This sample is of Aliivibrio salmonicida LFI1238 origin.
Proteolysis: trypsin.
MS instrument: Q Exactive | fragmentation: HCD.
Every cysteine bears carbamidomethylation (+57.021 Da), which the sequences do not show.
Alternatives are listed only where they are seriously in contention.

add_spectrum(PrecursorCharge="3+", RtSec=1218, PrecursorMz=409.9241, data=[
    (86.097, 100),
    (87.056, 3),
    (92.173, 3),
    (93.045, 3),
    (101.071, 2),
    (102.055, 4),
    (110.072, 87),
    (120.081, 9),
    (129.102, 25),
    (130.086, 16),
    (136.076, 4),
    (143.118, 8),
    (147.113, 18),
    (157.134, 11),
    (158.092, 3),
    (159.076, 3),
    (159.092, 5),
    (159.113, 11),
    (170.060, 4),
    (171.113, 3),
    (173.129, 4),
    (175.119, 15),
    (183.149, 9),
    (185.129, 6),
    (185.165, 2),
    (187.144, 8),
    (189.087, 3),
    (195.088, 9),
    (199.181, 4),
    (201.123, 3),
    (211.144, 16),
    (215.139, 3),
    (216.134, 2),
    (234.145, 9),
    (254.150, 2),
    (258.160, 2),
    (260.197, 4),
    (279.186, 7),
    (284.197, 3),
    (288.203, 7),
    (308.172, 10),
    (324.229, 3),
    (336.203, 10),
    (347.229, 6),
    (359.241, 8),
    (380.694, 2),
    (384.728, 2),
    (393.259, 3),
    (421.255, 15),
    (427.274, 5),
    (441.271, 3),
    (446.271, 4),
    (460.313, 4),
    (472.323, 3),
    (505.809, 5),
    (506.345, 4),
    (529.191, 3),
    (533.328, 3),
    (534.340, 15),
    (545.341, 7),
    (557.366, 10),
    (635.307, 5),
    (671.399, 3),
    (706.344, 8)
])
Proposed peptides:
  HGIIIHPLLSK	high, 99%
PTMs: none
Matched intensity: 70%
Backbone bonds with an ion: 9 of 10
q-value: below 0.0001
Protein: Anhydro-N-acetylmuramic acid kinase (anmK, B6ERJ5)
Residues: 214-224
Protein's organism: Aliivibrio salmonicida
Measured neutral mass: 1226.750 Da
Residues whose order the peaks leave open: H1-G2
Marked peaks: 86.097 (immonium L/I) | 110.072 (immonium H) | 129.102 (y_1-H2O) | 147.113 (y_1) | 130.086 (y_1-NH3) | 211.144 (internal-PL) | 421.255 (b_4) | 534.340 (b_5) | 557.366 (y_5) | 336.203 (b_6++) | 308.172 (b_3) | 195.088 (b_2) | 234.145 (y_2) | 183.149 (internal-PL-CO) | 143.118 (internal-GI-CO) | 279.186 (y_5++) | 347.229 (y_3) | 460.313 (y_4) | 506.345 (a_5) | 173.129 (internal-LS-CO) | 324.229 (internal-PLL) | 671.399 (b_6) | 284.197 (internal-GII) | 441.271 (b_8++) | 171.113 (internal-GI) | 393.259 (a_4) | 201.123 (internal-LS) | 216.134 (y_2-H2O) | 384.728 (b_7++)